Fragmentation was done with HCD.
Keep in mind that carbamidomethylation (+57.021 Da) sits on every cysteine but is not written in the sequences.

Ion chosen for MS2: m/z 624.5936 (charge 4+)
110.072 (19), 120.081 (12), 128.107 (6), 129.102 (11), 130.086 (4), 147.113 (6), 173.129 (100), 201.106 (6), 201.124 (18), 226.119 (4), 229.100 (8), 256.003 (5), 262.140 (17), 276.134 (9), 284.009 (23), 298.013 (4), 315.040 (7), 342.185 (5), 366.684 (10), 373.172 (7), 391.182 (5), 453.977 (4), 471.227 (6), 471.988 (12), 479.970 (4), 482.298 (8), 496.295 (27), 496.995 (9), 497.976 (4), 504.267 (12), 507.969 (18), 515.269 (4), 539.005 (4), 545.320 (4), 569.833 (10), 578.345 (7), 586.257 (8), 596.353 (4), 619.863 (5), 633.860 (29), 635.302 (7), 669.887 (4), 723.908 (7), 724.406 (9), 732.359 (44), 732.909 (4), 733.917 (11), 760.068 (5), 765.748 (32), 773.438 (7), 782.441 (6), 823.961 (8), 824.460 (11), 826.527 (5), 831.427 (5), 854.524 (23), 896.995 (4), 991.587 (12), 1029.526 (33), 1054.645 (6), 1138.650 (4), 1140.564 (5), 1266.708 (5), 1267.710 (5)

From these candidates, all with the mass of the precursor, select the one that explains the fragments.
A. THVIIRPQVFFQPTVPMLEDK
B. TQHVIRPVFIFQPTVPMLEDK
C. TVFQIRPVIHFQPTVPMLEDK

Option: C; peptide: TVFQIRPVIHFQPTVPMLEDK.

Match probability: 0.99
Interpreted peaks: 110.07 = immonium H; 120.08 = immonium F; 129.10 = y(1)-H2O; 130.09 = y(1)-NH3; 147.11 = y(1); 173.13 = a(2); 201.11 = int PM-CO; 201.12 = b(2); 226.12 = int QP; 229.10 = int PM; 262.14 = y(2); 276.13 = int FQ; 342.19 = int PML; 366.68 = y(6)²⁺; 373.17 = y(3)-H2O; 391.18 = y(3); 471.23 = int PMLE; 504.27 = y(4); 515.27 = y(9)²⁺; 545.32 = int FQIR; 586.26 = int PMLED; 596.35 = b(10)²⁺; 635.30 = y(5); 669.89 = b(11)²⁺; 732.36 = y(6); 733.92 = b(12)²⁺; 765.75 = y(19)³⁺; 773.44 = b(13)-H2O²⁺; 782.44 = b(13)²⁺; 823.96 = b(14)-H2O²⁺; 824.46 = b(14)-NH3²⁺; 831.43 = y(7); 1029.53 = y(9); 1054.65 = b(9); 1140.56 = y(10)-NH3